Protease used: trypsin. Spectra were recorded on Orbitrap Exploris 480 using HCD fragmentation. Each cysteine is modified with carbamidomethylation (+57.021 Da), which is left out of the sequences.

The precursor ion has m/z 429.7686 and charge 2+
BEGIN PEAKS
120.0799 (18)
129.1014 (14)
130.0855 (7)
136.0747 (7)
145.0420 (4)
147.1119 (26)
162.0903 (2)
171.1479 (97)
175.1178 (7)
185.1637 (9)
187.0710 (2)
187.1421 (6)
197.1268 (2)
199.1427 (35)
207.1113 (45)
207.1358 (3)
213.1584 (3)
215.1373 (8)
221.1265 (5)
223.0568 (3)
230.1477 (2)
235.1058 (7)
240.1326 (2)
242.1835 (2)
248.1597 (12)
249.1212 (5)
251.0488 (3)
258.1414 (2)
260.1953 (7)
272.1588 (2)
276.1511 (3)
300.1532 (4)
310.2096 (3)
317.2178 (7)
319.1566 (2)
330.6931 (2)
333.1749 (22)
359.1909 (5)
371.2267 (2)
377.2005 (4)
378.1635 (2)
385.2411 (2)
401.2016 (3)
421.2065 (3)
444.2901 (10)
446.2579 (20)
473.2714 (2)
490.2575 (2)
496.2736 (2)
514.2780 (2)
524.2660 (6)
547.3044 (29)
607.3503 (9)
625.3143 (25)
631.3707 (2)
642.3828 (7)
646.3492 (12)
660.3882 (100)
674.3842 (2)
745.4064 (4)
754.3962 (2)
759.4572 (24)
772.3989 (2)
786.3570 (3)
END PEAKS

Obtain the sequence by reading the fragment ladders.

The precursor at m/z 429.7686 with charge 2+ has a neutral mass of 857.523 Da.

The y ladder begins at 19.018 (water plus a proton) and is read from the C-terminus:
y1 147.1119: +128.0941 = K
y2 276.1511: +129.0392 = E
y3 333.1749: +57.0238 = G
y4 446.2579: +113.0830 = L/I
y5 547.3044: +101.0465 = T
y6 660.3882: +113.0838 = L/I
y7 759.4572: +99.0690 = V
Going from the last y ion to the whole peptide (MH+): 99.07 = V

Matched peptide: VVLTIGEK. Calculated mass: 857.522 Da. These steps cannot tell L from I.

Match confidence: secure
Peak annotations: 660.39 (y6), 171.15 (a2), 199.14 (b2), 547.30 (y5), 147.11 (y1), 759.46 (y7), 333.17 (y3), 446.26 (y4), 129.10 (y1-H2O), 185.16 (int(VL-CO)), 215.14 (int(LT)), 642.38 (y6-H2O), 130.09 (y1-NH3), 187.14 (int(LT-CO)), 300.15 (int(IGE)), 213.16 (int(VL)), 276.15 (y2), 401.20 (int(TIGE)), 272.16 (int(TIG)), 385.24 (int(LTIG)), 258.14 (y2-H2O), 197.13 (int(LT-H2O)), 187.07 (int(GE)), 371.23 (y7-H2O^2+)